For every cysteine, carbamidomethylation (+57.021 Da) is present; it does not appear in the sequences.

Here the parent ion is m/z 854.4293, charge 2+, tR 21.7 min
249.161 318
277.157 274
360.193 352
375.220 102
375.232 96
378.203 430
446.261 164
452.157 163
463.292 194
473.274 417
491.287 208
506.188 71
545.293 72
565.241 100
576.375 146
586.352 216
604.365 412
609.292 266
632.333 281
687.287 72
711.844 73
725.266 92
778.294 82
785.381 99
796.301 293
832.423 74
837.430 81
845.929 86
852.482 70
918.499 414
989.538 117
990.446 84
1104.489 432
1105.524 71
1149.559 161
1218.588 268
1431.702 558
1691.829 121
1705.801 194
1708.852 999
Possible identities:
1. YITILNDNEWAIDK [99%]
Calculated mass: 1706.8516 Da | Precursor error: -4.4 ppm | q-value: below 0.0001 | From protein: 1-deoxy-D-xylulose-5-phosphate synthase (dxs, B2UMV1) | Taxon: Akkermansia muciniphila
Assignments:
y3 375.220
y4 446.261
y5 632.333
y8 990.446
y9 1104.489
y10²⁺ 609.292
y12 1431.702
b2 277.157
b3 378.203
b4 491.287
b5 604.365
b3-H2O 360.193
b4-H2O 473.274
b5-H2O 586.352
a2 249.161
a4 463.292
a5 576.375
parent-NH3²⁺ 845.929

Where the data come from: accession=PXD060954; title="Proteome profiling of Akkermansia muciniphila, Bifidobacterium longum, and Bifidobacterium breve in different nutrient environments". Sample from Akkermansia muciniphila ATCC BAA-835. Sample conditions: strain: ATCC BAA-835; treatment: monoculture; medium: BHI base medium; material: cell pellet; time: 24 h. Protein digestion was performed with trypsin. MS/MS acquired on timsTOF Pro.